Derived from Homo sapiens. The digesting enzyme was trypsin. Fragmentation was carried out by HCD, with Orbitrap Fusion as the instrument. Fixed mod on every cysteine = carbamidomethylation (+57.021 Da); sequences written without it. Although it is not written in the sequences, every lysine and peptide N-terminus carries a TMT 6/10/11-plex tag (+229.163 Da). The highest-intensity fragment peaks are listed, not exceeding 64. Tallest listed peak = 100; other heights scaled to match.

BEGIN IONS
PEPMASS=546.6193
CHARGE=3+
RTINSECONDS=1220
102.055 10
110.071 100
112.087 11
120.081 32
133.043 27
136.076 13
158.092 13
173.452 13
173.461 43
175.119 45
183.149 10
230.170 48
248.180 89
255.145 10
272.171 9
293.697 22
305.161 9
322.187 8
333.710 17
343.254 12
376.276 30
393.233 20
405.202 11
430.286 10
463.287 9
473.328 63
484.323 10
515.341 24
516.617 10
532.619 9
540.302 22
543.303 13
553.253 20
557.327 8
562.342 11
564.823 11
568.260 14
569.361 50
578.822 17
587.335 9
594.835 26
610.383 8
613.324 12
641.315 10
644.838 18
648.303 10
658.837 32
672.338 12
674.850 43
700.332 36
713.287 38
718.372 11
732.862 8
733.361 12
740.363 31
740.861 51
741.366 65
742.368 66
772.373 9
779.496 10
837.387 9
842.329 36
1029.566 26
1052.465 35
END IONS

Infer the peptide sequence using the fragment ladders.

Since the precursor at m/z 546.6193 has charge 3+, its neutral mass is 1636.836 Da.

The y ladder begins at 19.018 (water plus a proton) and is read from the C-terminus:
y1 175.119: +156.101 = R
y2 322.187: +147.068 = F
y4 553.253: +231.066 = possibly A + C(+57.02)
y5 713.287: +160.034 = C(+57.02)
y6 842.329: +129.042 = E
y8 1052.465: +210.136 = possibly L/I + P
MH+ minus the last y ion: 585.38 = unidentified residues

b series, read from the N-terminus, beginning at a proton (1.007):
b1 343.254: +342.247 = L/I with the terminal +229.16
b2 430.286: +87.032 = S

Across the two ladders, b 430.286 to the complement of y 1052.465: 156.10 = R

Combined: LSR<gap 210.136>EC<gap 231.066>FR. These steps give only the mass of each gap. Mass does not tell L from I, so L stands for either.

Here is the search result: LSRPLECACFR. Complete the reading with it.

210.136: PL, 210.137 by calculation
231.066: AC[Carbamidomethyl], 231.068 by calculation
Total: 1636.838 Da calculated, 1636.836 Da from the precursor.

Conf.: 99%
Annotation: y1 (175.12), y2 (322.19), y4 (553.25), y5 (713.29), y6 (842.33), y8 (1052.47), y10++ (648.30), b1 (343.25), b2 (430.29), b3++ (293.70), b6++ (463.29), b7++ (543.30), b8++ (578.82), b9++ (658.84), y1-NH3 (158.09), y2-NH3 (305.16), b3-NH3 (569.36), b4-NH3++ (333.71), b5-NH3 (779.50), imm(E) (102.06), imm(R-NH3) (112.09), imm(F) (120.08), imm(C(cam)) (133.04), intact tag (230.17)